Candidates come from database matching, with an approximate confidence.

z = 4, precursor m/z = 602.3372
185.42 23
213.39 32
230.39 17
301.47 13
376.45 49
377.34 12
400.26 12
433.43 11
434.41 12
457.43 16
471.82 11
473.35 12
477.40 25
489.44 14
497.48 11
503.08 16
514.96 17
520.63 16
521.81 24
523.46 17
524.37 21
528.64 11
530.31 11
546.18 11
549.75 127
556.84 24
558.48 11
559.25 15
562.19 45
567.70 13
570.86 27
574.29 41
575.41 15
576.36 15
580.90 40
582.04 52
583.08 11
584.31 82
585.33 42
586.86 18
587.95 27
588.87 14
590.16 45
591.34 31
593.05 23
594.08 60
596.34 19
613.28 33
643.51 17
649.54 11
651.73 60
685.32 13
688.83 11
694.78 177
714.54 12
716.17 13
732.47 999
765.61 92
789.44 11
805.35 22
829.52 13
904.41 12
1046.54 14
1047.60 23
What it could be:
  K[TMT6plex]EQTLISMPYHVC[Carbamidomethyl]TLK[TMT6plex]: fairly confident
PTMs: a TMT 6/10/11-plex tag on K1, carbamidomethylation on C13 and a TMT 6/10/11-plex tag on K16
Chemical formula: C102[13C]8H182N24[15N]2O29S2
Monoisotopic mass: 2405.3217 Da
Precursor mass error: -0.8 ppm
Cleavages seen: 2 of 15
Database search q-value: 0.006
From protein: Translocation protein SEC63 homolog (Sec63, Q8VHE0)
Location: 659-674
Organism: Mus musculus
Explained peaks: y1 376.45, y1 isotope 377.34, b8(2+) 580.90, y4-H2O or y10(2+) 732.47

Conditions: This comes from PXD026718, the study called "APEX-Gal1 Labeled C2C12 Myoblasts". Sample origin: Mus musculus. The study looks for cell-surface interaction partners of the glycan binding protein galectin-1 in mouse myoblasts, since these interactions influence myogenic differentiation. A proximity labeling (APEX) galectin-1 construct biotinylated nearby proteins, which were enriched on streptavidin and quantified by TMT-multiplexed LC-MS/MS. Conditions of this sample: strain: C2C12; material: myoblast cells; treatment: APEX-galectin-1 proximity labeling; extract: streptavidin enrichment of biotinylated proteins. Protein digestion was performed with trypsin. Data were collected with CID fragmentation on Orbitrap Fusion. Fragment tolerance: 0.5 m/z.